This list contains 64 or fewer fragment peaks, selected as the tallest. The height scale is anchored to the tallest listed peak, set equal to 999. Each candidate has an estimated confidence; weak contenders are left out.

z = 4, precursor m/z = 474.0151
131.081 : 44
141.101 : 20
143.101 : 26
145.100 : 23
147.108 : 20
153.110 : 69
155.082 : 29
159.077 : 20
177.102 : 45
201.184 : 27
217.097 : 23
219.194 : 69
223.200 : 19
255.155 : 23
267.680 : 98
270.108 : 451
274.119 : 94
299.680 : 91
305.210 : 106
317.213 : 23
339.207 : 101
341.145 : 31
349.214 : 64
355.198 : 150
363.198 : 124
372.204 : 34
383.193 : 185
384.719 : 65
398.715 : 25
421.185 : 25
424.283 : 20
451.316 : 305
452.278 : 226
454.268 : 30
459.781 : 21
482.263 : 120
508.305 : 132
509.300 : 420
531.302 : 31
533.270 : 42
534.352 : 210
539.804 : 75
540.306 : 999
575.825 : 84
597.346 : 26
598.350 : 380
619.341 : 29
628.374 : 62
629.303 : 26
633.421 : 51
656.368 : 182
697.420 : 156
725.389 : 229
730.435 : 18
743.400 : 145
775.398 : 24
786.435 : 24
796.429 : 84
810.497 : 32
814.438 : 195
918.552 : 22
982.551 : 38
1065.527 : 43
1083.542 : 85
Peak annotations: 451.316 is y_1 +K(itraq8), 598.350 is y_2 +M(ox), 299.680 is y_2(2+), 697.420 is y_3 +V, 349.214 is y_3(2+), 810.497 is y_4 +I, 982.551 is y_6 +GD, 540.306 is y_7(2+) +P, 575.825 is y_8(2+) +A, 619.341 is y_9(2+) +S, 452.278 is b_1 +(itraq8)-F, 509.300 is b_2 +G, 656.368 is b_3 +F, 743.400 is b_4 +S, 814.438 is b_5 +A, 1083.542 is b_8 +PGD, 534.352 is y_2-CH4SO, 267.680 is y_2-CH4SO(2+), 633.421 is y_3-CH4SO, 317.213 is y_3-CH4SO(2+), 454.268 is y_5-H2O(2+), 918.552 is y_6-CH4SO, 508.305 is y_7-CH4SO(2+), 531.302 is y_7-H2O(2+), 725.389 is b_4-H2O, 796.429 is b_5-H2O, 1065.527 is b_8-H2O, 424.283 is a_1, 628.374 is a_3, 131.081 is SA-CO internal, 155.082 is PG internal, 159.077 is SA internal, 270.108 is PGD internal, 341.145 is APGD internal, 383.193 is PGDI internal, 482.263 is PGDIV internal, 305.210 is whole tag
Peptide: (itraq8)-FGFSAPGDIVM(ox)K(itraq8) (99%)
PTMs: an iTRAQ 8-plex tag on the N-terminus, oxidation on M11 and an iTRAQ 8-plex tag on K12 | Monoisotopic mass: 1892.0327 Da | Error: -0.8 ppm | Backbone bonds with an ion: 10 of 11 | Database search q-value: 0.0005

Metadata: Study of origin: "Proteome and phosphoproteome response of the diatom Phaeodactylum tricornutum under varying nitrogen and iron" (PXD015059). The sample under study is from Phaeodactylum tricornutum. Peptides were produced with trypsin as the protease. The mass spectrometer was LTQ Orbitrap Velos.